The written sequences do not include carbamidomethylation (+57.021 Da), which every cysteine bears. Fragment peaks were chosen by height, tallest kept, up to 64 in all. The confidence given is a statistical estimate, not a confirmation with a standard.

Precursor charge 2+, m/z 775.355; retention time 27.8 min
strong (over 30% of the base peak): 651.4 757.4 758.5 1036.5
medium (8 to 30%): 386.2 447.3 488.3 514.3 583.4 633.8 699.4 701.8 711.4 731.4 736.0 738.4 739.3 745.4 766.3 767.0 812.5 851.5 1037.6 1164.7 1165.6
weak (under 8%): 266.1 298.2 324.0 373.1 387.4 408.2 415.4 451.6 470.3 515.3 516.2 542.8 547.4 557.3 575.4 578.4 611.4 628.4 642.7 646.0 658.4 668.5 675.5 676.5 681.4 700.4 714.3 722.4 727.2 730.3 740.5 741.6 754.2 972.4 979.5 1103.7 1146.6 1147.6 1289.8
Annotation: 447.3 is y4+; 578.4 is y5+ +M; 738.4 is y6+ +C; 851.5 is y7+ +I; 979.5 is y8+ +Q; 1036.5 is y9+ +G; 1164.7 is y10+ +Q; 651.4 is y11++ +H; 701.8 is y12++ +T; 386.2 is b3+ +FTH; 514.3 is b4+ +Q; 699.4 is b6+ +GQ; 812.5 is b7+ +I; 972.4 is b8+ +C; 1146.6 is y10-H2O+; 1147.6 is y10-NH3+; 681.4 is b6-H2O+; 766.3 is precursor-H2O++; 700.4 is b6+ isotope; 1037.6 is y9+ isotope; 1165.6 is y10+ isotope
Suggested sequence: FTHQGQICMSANR (99%)
PTMs: only the fixed ones
Formula: C63H100N22O20S2
Share of listed intensity explained: 48%
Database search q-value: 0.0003
From protein: Benzaldehyde dehydrogenase YfmT (yfmT, O06478)
Precursor neutral mass: 1548.695 Da

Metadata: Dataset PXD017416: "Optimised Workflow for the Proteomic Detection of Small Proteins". Sample from Bacillus subtilis subsp. subtilis str. 168. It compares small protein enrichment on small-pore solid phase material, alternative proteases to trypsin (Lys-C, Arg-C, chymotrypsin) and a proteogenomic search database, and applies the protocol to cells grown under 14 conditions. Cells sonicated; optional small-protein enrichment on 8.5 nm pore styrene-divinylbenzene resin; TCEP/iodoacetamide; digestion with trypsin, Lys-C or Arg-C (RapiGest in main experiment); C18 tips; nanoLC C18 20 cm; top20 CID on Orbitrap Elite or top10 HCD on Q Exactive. The sample: strain: 168 trp+; material: cells; extract: trypsin digest; method: LTQ Orbitrap Elite, CID. Protein cleavage by trypsin. Fragmentation method: CID. Fragment masses are of low resolution, good to about 0.5 m/z.